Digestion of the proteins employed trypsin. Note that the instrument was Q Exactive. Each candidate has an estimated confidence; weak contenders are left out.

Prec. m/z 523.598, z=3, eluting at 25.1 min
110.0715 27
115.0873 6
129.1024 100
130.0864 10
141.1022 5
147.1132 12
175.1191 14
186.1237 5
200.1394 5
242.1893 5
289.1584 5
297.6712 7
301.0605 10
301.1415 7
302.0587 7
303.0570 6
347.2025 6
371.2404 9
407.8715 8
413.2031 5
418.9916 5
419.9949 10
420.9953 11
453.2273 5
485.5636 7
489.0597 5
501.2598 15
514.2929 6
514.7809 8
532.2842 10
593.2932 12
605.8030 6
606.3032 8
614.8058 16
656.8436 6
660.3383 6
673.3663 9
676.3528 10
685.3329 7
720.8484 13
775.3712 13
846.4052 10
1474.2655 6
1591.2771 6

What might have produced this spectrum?
KASGLHEADQNAATR - very strong

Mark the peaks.
imm(H)	110.0715
y1	175.1191
y14^2	720.8484
y7	775.3712
y8	846.4052
y5	532.2842
y13^2	685.3329
b6^2	297.6712
y3	347.2025
y6	660.3383
b2	200.1394
b6-NH3^2	289.1584

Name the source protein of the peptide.
[Pyruvate dehydrogenase [acetyl-transferring]]-phosphatase 2, mitochondrial (PDP2, Q9P2J9, Homo sapiens), residues 459 to 473.

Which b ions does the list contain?
b2 and b6.